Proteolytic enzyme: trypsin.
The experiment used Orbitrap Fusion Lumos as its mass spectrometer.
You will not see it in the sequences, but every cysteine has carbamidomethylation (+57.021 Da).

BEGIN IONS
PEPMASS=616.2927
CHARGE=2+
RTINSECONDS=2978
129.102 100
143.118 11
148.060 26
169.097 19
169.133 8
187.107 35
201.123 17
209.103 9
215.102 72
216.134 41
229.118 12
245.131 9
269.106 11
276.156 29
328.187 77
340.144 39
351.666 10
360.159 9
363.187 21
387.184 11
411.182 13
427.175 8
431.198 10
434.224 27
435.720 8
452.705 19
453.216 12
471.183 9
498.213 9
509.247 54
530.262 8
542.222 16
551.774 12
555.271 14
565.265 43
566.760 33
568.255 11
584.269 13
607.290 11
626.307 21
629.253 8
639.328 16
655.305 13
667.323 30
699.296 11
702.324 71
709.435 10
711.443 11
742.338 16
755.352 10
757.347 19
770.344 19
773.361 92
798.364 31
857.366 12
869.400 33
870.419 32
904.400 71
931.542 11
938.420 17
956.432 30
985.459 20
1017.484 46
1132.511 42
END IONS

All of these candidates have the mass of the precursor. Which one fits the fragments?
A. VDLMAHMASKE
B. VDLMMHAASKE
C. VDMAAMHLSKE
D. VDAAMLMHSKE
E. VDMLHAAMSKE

A. Tally of matched b and y ions: 22 for A, 17 for B, 10 for C, 10 for D and 14 for E.

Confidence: 99%
Annotation:
148.060,y(1)+
276.156,y(2)+
363.187,y(3)+
434.224,y(4)+
565.265,y(5)+
702.324,y(6)+
351.666,y(6)++
773.361,y(7)+
387.184,y(7)++
904.400,y(8)+
452.705,y(8)++
1017.484,y(9)+
509.247,y(9)++
1132.511,y(10)+
566.760,y(10)++
215.102,b(2)+
328.187,b(3)+
530.262,b(5)+
667.323,b(6)+
798.364,b(7)+
869.400,b(8)+
956.432,b(9)+
755.352,y(7)-H2O+
938.420,b(9)-H2O+
187.107,a(2)+
639.328,a(6)+
607.290,parent-H2O++
201.123,int(DL-CO)
209.103,int(AH)
216.134,int(SK)
229.118,int(DL)
245.131,int(LM)
269.106,int(HM)
340.144,int(MAH)
360.159,int(DLM)
411.182,int(AHMA)
427.175,int(HMAS)
431.198,int(DLMA)
471.183,int(MAHM)